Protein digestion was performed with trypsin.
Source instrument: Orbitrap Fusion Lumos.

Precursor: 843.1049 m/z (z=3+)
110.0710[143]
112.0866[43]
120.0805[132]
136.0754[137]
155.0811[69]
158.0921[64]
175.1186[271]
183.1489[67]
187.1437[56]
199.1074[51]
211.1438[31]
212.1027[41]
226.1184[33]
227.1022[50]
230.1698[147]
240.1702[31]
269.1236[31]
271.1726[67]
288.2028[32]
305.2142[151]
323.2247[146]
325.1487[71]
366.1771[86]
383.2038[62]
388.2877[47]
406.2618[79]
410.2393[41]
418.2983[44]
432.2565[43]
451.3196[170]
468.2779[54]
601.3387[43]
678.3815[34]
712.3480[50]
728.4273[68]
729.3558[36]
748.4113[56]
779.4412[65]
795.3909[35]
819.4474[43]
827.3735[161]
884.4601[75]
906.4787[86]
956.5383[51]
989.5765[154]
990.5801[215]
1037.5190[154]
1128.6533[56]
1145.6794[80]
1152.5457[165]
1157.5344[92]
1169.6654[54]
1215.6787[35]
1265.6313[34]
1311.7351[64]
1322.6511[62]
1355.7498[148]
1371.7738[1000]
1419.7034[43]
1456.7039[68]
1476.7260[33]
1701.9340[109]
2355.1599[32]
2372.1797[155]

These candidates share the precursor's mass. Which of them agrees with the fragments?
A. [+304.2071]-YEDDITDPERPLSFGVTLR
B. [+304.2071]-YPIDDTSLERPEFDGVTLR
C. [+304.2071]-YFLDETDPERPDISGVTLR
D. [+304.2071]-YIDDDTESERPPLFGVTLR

A, namely [+304.2071]-YEDDITDPERPLSFGVTLR. Matching the b and y ions to the spectrum gives 9 for A, 3 for B, 4 for C and 4 for D.

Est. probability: 99%
Fragment ions:
m/z 112.0866: R-NH3 immonium
m/z 120.0805: F immonium
m/z 136.0754: Y immonium
m/z 158.0921: y1-NH3
m/z 175.1186: y1
m/z 288.2028: y2
m/z 305.2142: tag ion
m/z 383.2038: internal PER
m/z 468.2779: b1
m/z 601.3387: internal PLSFGV
m/z 712.3480: b3
m/z 779.4412: y7
m/z 827.3735: b4
m/z 989.5765: y9
m/z 1128.6533: y10-NH3
m/z 1145.6794: y10
m/z 1371.7738: y12